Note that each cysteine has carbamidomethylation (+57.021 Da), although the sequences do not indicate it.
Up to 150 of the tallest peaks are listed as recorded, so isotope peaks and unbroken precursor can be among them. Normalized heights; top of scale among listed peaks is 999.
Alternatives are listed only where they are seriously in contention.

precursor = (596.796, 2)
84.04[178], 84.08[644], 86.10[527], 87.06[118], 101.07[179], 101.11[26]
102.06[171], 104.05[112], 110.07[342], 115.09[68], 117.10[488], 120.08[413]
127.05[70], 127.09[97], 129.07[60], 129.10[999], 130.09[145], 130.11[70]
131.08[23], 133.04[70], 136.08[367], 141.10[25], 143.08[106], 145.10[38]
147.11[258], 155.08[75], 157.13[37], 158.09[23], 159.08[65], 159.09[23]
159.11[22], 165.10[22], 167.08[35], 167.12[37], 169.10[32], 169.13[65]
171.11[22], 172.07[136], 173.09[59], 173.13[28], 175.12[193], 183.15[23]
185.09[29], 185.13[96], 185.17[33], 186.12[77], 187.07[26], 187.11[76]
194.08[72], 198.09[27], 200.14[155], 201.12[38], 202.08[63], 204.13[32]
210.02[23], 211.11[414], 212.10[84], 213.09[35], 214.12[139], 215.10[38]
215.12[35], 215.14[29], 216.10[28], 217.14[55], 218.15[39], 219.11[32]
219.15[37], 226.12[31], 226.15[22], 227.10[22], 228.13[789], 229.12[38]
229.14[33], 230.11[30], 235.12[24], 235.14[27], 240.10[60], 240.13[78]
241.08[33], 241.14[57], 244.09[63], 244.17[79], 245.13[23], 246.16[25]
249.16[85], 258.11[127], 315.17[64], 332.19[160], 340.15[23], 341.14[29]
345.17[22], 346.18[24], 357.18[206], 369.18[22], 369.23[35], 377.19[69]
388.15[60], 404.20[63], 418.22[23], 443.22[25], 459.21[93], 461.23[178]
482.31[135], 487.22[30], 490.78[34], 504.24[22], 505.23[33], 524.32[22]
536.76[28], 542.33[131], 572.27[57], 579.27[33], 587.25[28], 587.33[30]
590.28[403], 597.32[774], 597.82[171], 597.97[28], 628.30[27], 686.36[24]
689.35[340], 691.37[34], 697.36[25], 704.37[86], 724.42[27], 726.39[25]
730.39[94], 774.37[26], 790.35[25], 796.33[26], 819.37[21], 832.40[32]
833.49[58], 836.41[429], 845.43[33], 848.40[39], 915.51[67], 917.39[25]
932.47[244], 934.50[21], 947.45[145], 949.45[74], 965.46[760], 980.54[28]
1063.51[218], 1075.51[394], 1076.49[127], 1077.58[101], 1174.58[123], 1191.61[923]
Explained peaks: 147.11 y1 +K, 218.15 y2 +A, 332.19 y3 +N, 461.23 y4 +E, 590.28 y5 +E, 689.35 y6 +V, 345.17 y6++, 836.41 y7 +F, 965.46 y8 +E, 228.13 b2 +VQ, 357.18 b3 +E, 504.24 b4 +F, 129.10 y1-H2O, 130.09 y1-NH3, 201.12 y2-NH3, 315.17 y3-NH3, 443.22 y4-H2O, 572.27 y5-H2O, 947.45 y8-H2O, 1075.51 y9-H2O, 1076.49 y9-NH3, 211.11 b2-NH3, 340.15 b3-NH3, 487.22 b4-NH3, 200.14 a2, 505.23 int(EFVE), 84.04 immonium E-H2O, 84.08 immonium K-NH3, 87.06 immonium N, 101.07 immonium Q, 101.11 immonium K, 102.06 immonium E, 120.08 immonium F, 130.11 y1-H2O M+1, 229.14 b2 M+1
Plausible peptides: {"VQEFVEENAK": "99%"}
Calculated monoisotopic mass: 1191.5772 Da
Intensity explained: 46%
Bonds covered: 8 of 9
Residues the ladder does not order: V1-Q2

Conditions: The material is from Nematostella vectensis. Protein cleavage by trypsin. The instrument in this experiment was Q Exactive. Fragment peaks have been charge-reduced to 1+ wherever their charge could be determined.